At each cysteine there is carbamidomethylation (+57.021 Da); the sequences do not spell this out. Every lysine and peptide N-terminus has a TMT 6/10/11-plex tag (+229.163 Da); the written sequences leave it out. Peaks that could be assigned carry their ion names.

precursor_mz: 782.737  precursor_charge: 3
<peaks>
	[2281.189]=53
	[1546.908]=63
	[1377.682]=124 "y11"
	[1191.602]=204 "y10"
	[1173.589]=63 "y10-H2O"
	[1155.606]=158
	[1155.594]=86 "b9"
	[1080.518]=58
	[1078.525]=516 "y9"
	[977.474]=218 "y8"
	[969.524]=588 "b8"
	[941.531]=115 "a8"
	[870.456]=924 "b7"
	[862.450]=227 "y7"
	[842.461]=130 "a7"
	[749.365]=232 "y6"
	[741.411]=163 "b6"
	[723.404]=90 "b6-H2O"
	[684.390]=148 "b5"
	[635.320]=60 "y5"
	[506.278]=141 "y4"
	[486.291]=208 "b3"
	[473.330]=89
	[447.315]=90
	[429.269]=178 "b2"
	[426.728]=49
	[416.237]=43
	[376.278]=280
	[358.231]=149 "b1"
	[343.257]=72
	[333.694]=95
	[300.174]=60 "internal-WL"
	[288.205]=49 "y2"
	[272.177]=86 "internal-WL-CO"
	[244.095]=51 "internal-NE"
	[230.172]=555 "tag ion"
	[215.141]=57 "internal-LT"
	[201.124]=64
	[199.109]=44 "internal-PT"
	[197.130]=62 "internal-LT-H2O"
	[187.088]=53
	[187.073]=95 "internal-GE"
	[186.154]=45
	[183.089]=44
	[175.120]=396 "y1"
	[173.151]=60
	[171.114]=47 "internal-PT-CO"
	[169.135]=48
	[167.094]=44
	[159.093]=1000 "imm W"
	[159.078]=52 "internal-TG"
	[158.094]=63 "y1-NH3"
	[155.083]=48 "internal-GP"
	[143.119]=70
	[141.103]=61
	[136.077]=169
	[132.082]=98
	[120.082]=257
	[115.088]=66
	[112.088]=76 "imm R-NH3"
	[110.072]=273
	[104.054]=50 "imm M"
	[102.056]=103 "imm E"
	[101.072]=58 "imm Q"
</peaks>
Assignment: QAGPTGEVWLTDINESMLR
Reliability: secure
Mods: only the fixed ones
Chemical formula: C99[13C]4H165N26[15N]O33S
Theoretical neutral mass: 2345.1888 Da
Matched intensity: 76%
Bonds covered: 16 of 18
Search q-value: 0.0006
From protein: Ubiquinone/menaquinone biosynthesis C-methyltransferase UbiE (ubiE, Q0KEH6)
Species: Cupriavidus necator
Precursor neutral mass: 2345.189 Da
Residues the ladder does not order: P4-T5, S16-M17

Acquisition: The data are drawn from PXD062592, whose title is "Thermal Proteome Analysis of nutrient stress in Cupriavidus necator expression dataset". Taxonomy: Cupriavidus necator H16. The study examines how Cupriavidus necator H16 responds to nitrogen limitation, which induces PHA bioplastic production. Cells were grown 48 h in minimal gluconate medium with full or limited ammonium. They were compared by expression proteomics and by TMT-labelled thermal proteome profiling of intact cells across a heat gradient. Conditions of this sample: strain: H16; material: cells. Peptides were generated by digestion with trypsin. Analysis was carried out on Q Exactive. The peak lists were processed by MaxQuant, which moves fragments of known charge to their 1+ m/z.